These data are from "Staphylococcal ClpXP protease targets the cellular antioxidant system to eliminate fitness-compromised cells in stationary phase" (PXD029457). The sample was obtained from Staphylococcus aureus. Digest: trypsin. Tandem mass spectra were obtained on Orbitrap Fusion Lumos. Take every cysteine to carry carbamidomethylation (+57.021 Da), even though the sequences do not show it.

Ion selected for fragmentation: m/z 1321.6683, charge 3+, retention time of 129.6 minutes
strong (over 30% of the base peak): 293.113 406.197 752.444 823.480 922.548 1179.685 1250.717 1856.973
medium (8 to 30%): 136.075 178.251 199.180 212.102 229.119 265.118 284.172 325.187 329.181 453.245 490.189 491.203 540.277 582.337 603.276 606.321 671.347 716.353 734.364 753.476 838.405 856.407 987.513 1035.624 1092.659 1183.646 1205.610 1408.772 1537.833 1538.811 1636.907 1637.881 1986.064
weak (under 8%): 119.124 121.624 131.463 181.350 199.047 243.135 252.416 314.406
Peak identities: y2 +HK = 284.172, y5 +NLA = 582.337, y7 +GI = 752.444, y8 +A = 823.480, y9 +V = 922.548, y10 +L = 1035.624, y11 +G = 1092.659, y12 +S = 1179.685, y13 +A = 1250.717, y15 +SA = 1408.772, y16 +E = 1537.833, y17 +V = 1636.907, y19 +GY = 1856.973, y20 +E = 1986.064, b2 +YE = 293.113, b3 +L = 406.197, b5 +IS = 606.321, b6 +Q = 734.364, b6-H2O = 716.353, a2 = 265.118, internal-PN = 212.102, internal-VE = 229.119, internal-EL = 243.135, internal-PNI = 325.187, internal-ISQ = 329.181, internal-QPNI = 453.245, internal-PNIQFA = 671.347, immonium Y = 136.075
Interpretation: YELISQPNIQFAGQMTGVEGYVESAASGLVAGINLAHK - 90%
Calculated mass: 3961.9884 Da | Precursor mass error: -1.3 ppm | Explained intensity: 78% | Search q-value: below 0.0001 | From protein: Methylenetetrahydrofolate--tRNA-(uracil-5-)-methyltransferase TrmFO (trmFO, P64234) | Protein positions: 325-362 | Order not shown by the fragments: Y1-E2, I4-S5, P7-V18, G20-Y21, S24-A25, G32-I33, N34-A36, H37-K38